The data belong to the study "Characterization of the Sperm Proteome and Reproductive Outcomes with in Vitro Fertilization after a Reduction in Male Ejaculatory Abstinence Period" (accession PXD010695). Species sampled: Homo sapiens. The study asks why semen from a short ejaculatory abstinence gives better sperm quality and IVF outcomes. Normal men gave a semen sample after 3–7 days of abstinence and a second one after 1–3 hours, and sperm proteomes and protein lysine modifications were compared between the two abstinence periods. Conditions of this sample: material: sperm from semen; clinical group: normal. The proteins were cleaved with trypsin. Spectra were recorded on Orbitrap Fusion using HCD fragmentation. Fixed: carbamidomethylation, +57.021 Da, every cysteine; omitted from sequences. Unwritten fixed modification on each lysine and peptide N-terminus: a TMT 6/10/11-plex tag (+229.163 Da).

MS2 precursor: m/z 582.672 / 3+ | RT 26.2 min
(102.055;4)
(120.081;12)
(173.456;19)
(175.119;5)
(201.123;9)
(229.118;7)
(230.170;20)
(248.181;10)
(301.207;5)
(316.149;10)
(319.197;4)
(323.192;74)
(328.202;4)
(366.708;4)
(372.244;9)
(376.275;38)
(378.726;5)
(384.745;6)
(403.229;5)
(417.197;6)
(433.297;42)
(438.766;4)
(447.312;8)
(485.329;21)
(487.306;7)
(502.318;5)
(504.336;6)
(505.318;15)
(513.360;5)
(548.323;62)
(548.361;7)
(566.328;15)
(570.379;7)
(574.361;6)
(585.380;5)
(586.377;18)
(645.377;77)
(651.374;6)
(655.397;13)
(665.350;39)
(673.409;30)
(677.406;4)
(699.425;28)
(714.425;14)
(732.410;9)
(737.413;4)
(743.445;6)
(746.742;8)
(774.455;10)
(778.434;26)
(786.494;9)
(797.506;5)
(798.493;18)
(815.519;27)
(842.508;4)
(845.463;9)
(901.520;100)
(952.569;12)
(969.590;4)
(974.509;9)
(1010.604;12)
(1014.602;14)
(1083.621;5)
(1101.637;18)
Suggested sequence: AAITSLDLSPN[Deamidated]GK [firm]
PTMs: deamidation on N11; Formula: C71[13C]8H134N16[15N]2O25; Monoisotopic mass: 1744.9977 Da; Matched intensity: 60%; Bonds covered: 12 of 12; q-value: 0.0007; Residues whose order the peaks leave open: none
Peak labels: y(1) = 376.275 | y(2) = 433.297 | y(3) = 548.323 | y(4) = 645.377 | y(4) 2+ = 323.192 | y(5) = 732.410 | y(5) 2+ = 366.708 | b(1) = 301.207 | b(2) = 372.244 | b(3) = 485.329 | b(4) = 586.377 | b(5) = 673.409 | b(6) = 786.494 | b(7) = 901.520 | b(8) = 1014.602 | b(9) = 1101.637 | b(5)-H2O = 655.397 | b(9)-H2O = 1083.621 | internal SL = 201.123 | internal LD = 229.118 | internal SLD = 316.149 | internal TSLD = 417.197 | intact tag = 230.170